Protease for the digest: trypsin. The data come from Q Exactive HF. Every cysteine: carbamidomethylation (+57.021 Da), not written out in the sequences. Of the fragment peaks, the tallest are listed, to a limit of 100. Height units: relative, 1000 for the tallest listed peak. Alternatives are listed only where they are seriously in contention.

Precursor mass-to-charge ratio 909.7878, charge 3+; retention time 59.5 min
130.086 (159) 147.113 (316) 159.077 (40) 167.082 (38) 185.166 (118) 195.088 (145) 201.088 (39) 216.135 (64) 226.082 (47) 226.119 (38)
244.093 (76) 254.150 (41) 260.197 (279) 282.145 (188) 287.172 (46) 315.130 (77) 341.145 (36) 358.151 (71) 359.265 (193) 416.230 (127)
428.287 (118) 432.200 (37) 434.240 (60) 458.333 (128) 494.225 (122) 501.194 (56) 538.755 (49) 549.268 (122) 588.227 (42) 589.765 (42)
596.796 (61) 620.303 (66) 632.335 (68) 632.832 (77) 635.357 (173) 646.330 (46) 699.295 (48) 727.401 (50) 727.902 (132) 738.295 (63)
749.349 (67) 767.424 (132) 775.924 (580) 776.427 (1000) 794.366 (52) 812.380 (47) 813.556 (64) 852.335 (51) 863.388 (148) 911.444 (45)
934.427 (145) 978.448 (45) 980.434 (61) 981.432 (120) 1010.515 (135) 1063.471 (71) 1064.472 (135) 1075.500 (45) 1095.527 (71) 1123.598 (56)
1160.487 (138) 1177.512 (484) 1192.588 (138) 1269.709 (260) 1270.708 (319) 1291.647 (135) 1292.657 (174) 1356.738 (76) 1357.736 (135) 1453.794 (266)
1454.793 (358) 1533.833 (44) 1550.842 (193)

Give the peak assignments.
y1 at 147.113; y2 at 260.197; y3 at 359.265; y4 at 458.333; y7 at 813.556; y11 at 1269.709; y11 2+ at 635.357; y12 at 1356.738; y13 at 1453.794; y13 2+ at 727.401; y14 at 1550.842; y14 2+ at 775.924; b2 at 159.077; b3 at 287.172; b4 at 434.240; b5 at 549.268; b6 at 620.303; b7 at 749.349; b8 at 863.388; b8 2+ at 432.200; b9 at 934.427; b10 at 1063.471; b11 at 1177.512; y1-NH3 at 130.086; b4-H2O at 416.230; b11-NH3 at 1160.487; int. AE at 201.088; int. SK at 216.135; int. EN-H2O at 226.082; int. EN at 244.093; int. PPS at 282.145; int. AEN at 315.130; int. ENP at 341.145; int. PPSPD at 494.225; int. PDEDNK at 699.295; y14 2+ iso1 at 776.427; y11 iso1 at 1270.708; y13 iso1 at 1454.793

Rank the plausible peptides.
{"ASKFDAENAENPPSPDEDNKLVVIK": "very strong, 99%"}

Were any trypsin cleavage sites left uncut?
Yes: after K3 and K20 (2 in all).